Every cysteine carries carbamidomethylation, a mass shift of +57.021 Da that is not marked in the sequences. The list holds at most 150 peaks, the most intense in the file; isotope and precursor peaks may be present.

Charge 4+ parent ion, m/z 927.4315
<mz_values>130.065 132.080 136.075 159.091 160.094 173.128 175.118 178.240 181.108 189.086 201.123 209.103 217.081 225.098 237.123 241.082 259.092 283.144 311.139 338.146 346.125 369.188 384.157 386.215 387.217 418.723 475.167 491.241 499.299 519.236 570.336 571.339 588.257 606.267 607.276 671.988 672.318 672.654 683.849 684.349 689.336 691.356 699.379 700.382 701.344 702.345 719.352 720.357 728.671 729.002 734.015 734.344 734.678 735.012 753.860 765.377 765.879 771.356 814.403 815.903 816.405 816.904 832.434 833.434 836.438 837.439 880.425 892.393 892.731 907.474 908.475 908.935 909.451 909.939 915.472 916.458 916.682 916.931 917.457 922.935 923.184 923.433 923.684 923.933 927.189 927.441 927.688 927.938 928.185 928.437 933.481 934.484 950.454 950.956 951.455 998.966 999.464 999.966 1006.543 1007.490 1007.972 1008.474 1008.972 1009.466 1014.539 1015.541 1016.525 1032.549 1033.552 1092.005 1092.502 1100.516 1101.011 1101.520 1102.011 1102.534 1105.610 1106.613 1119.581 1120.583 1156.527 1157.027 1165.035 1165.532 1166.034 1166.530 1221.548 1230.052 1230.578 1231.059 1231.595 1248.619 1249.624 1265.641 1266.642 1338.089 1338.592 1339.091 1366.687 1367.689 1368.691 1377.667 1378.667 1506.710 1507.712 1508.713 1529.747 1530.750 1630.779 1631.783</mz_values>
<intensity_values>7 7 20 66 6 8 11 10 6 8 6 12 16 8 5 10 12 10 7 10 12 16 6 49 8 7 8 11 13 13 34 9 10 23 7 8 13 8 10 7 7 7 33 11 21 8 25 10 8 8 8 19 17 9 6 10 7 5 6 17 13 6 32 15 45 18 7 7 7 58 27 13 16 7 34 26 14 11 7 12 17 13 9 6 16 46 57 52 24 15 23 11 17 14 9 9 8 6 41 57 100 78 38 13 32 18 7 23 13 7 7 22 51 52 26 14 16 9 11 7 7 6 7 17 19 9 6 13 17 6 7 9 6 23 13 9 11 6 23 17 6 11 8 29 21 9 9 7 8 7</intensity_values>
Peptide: YFAHSILTVSEEEWN(-nh3)TGETYTCVVAHEALPNR
Estimated confidence: likely, 75%
Precursor neutral mass: 3705.697 Da
Assigned peaks: 1007.972 is y_18^2 | 1008.474 is y_18^2+i | 159.091 is Imm-W | 907.474 is y_8 | 1101.520 is y_19^2+i | 1101.011 is y_19^2 | 386.215 is y_3 | 836.438 is y_7 | 1006.543 is y_9 | 1008.972 is y_18^2+2i | 570.336 is y_5 | 915.472 is b_8-18 | 699.379 is y_6 | 832.434 is b_7 | 1014.539 is b_9-18 | 1506.710 is b_13 | 908.475 is y_8+i | 719.352 is b_6 | 933.481 is b_8 | 1032.549 is b_9 | 606.267 is b_5 | 1366.687 is y_12 | 1265.641 is y_11 | 1507.712 is b_13+i | 701.344 is b_6-18 | 136.075 is Imm-Y | 1166.034 is y_20^2+i | 734.344 is y_19^3 | 837.439 is y_7+i | 1015.541 is b_9-18+i | 950.454 is y_17-18^2 | 923.184 is p-17^4 | 1165.532 is y_20^2 | 1367.689 is y_12+i | 734.678 is y_19^3+i | 815.903 is y_14^2 | 1105.610 is y_10 | 369.188 is y_3-17 | 217.081 is internal-SE | 833.434 is b_7+i | 950.956 is y_17-18^2+i | 923.433 is p-17^4+i | 816.405 is y_14^2+i | 499.299 is y_4 | 908.935 is y_16^2 | 1266.642 is y_11+i | 1033.552 is b_9+i | 672.318 is y_18^3 | 519.236 is b_4 | 1230.052 is y_21^2 | 1009.466 is y_18^2+3i | 259.092 is internal-EE | 922.935 is p-18^4 | 346.125 is internal-SEE | 209.103 is internal-AH | 934.484 is b_8+i | 491.241 is a_4 | 175.118 is y_1 | 700.382 is y_6+i | 1377.667 is b_12 | 1338.592 is y_23^2+i | 1119.581 is b_10 | 283.144 is a_2 | 588.257 is b_5-18 | 765.377 is y_13^2 | 683.849 is y_12^2 | 720.357 is b_6+i | 338.146 is internal-AHE | 241.082 is internal-EE-18 | 1508.713 is b_13+2i | 1529.747 is y_13 | 735.012 is y_19^3+2i | 571.339 is y_5+i | 951.455 is y_17-18^2+2i | 998.966 is y_18-18^2 | 1106.613 is y_10+i | 1338.089 is y_23^2 | 1248.619 is b_11 | 1166.530 is y_20^2+2i | 923.684 is p-17^4+2i | 225.098 is internal-HS | 173.128 is internal-SI-28 | 999.464 is y_18-18^2+i | 1378.667 is b_12+i | 387.217 is y_3+i | 475.167 is internal-SEEE | 702.345 is b_6-18+i | 672.654 is y_18^3+i | 189.086 is internal-SE-28 | 691.356 is a_6 | 880.425 is y_15^2 | 1156.527 is y_20-18^2 | 1092.502 is y_19-18^2+i | 1530.750 is y_13+i | 684.349 is y_12^2+i | 689.336 is b_12^2 | 1120.583 is b_10+i | 892.731 is y_23^3+i | 892.393 is y_23^3 | 311.139 is b_2 | 765.879 is y_13^2+i | 418.723 is y_7^2 | 1092.005 is y_19-18^2 | 181.108 is internal-AH-28 | 1249.624 is b_11+i | 1368.691 is y_12+2i | 201.123 is internal-SI | 160.094 is Imm-W+i | 1339.091 is y_23^2+2i | 923.933 is p-17^4+3i | 1157.027 is y_20-18^2+i | 753.860 is b_13^2 | 816.904 is y_14^2+2i | 999.966 is y_18-18^2+2i

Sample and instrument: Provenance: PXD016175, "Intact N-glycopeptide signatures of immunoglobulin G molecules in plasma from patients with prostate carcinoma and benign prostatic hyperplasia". This one is from Homo sapiens. Recorded for this sample: material: blood plasma, purified IgG; clinical group: prostate carcinoma; extract: HILIC N-glycopeptide enrichment. The digesting enzyme was trypsin. Fragmentation by HCD; spectra measured on Orbitrap Fusion Lumos.